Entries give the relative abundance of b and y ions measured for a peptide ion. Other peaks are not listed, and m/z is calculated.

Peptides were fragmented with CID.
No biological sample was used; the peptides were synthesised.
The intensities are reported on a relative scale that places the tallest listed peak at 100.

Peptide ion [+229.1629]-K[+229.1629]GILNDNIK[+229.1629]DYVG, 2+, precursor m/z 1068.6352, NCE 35
550.347 1 b6^2
587.428 6 b1
644.450 3 b2
757.534 5 b3
810.456 5 y5
842.540 12 b9^2
870.618 4 b4
900.053 100 b10^2
923.540 1 y6
981.585 32 b11^2
984.661 5 b5
1031.119 35 b12^2
1037.583 24 y7
1099.688 30 b6
1152.610 3 y8
1213.730 4 b7
1266.653 3 y9
1326.815 3 b8
1379.737 4 y10
1549.842 5 y12
1962.163 2 b11

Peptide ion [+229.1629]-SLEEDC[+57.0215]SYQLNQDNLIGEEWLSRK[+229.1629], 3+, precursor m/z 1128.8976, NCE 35
376.276 12 y1
459.790 18 y5^2
524.311 12 y6^2
559.329 12 b3
617.343 18 y8^2
619.409 6 y3
673.885 18 y9^2
688.371 12 b4
730.427 12 y10^2
787.449 100 y11^2
803.398 65 b5
844.962 12 y12^2
908.991 6 y13^2
918.572 18 y5
963.429 18 b6
966.013 18 y14^2
1022.555 29 y15^2
1047.615 18 y6
1050.461 24 b7
1086.584 18 y16^2
1168.116 12 y17^2
1176.657 6 y7
1211.632 6 y18^2
1213.524 24 b8
1233.679 53 y8
1291.647 100 y19^2
1341.583 35 b9
1346.763 29 y9
1349.161 35 y20^2
1413.682 29 y21^2
1454.667 29 b10
1459.847 6 y10
1478.203 18 y22^2
1505.208 6 b23^2
1534.745 18 y23^2
1568.710 18 b11
1573.890 18 y11
1688.917 6 y12
1696.769 12 b12
1811.796 41 b13
1931.018 6 y14

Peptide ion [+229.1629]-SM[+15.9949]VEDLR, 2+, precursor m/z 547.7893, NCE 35
175.119 4 y1
288.203 100 y2
403.230 2 y3
692.349 3 b4
807.376 89 b5
920.460 2 b6

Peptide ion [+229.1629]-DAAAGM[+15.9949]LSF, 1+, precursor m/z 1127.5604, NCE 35
345.197 18 b1
416.234 22 b2
487.271 50 b3
558.308 52 b4
615.330 42 b5
641.296 2 y6
712.333 2 y7
762.365 71 b6
783.371 17 y8
875.449 100 b7
962.481 90 b8